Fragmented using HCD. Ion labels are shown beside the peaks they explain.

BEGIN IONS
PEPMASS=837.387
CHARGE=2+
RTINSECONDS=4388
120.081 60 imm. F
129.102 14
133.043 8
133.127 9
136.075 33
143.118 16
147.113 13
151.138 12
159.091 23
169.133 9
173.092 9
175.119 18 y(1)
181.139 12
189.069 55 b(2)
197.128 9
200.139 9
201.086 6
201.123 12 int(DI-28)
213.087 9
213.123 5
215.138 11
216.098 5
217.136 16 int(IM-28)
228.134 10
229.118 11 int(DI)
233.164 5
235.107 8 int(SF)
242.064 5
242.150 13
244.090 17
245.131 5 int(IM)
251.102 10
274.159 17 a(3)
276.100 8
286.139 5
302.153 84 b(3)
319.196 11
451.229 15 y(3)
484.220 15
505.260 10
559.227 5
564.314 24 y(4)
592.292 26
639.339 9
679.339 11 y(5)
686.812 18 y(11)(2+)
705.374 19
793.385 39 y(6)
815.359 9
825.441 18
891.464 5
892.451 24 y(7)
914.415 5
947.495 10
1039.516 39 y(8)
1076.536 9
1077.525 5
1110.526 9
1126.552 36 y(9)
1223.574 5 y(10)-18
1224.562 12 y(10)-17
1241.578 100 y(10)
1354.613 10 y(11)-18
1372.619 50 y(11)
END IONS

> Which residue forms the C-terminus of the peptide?
Arginine (R).

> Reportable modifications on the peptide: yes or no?
Yes, record deamidation on N5.

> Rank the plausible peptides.
MGIMN(deam)SFVNDIFER
ID confidence: high
Competing matches: none close